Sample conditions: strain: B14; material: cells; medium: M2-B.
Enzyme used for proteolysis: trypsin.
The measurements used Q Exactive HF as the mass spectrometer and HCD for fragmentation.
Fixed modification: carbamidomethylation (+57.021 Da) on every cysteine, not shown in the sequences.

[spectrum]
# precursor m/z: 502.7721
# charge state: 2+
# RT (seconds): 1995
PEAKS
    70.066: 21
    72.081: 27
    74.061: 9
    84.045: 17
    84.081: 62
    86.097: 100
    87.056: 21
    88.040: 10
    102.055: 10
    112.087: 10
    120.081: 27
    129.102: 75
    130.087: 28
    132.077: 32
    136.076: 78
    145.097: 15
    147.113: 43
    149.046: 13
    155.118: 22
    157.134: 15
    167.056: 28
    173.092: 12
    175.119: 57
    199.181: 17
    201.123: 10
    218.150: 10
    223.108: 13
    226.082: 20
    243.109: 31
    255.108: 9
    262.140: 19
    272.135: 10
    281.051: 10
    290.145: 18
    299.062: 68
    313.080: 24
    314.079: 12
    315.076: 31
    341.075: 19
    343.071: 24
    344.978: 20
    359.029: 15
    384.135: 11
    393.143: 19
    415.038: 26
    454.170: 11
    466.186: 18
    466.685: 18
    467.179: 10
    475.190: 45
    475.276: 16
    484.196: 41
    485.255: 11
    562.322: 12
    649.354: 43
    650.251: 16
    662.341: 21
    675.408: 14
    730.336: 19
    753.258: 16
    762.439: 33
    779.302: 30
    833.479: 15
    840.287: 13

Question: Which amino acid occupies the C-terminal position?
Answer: K = lysine.

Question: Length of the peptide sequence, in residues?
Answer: Residue count: 10.

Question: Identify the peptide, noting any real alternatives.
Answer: NQLSSGSLAK (almost certain, 99%)

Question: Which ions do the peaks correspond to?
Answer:
84.045 → Q-NH3 immonium
84.081 → K-NH3 immonium
86.097 → L/I immonium
87.056 → a1
129.102 → y1-H2O
130.087 → y1-NH3
147.113 → y1
201.123 → y2-NH3
218.150 → y2
226.082 → b2-NH3
243.109 → b2
562.322 → y6
649.354 → y7
762.439 → y8

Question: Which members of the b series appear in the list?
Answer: b2.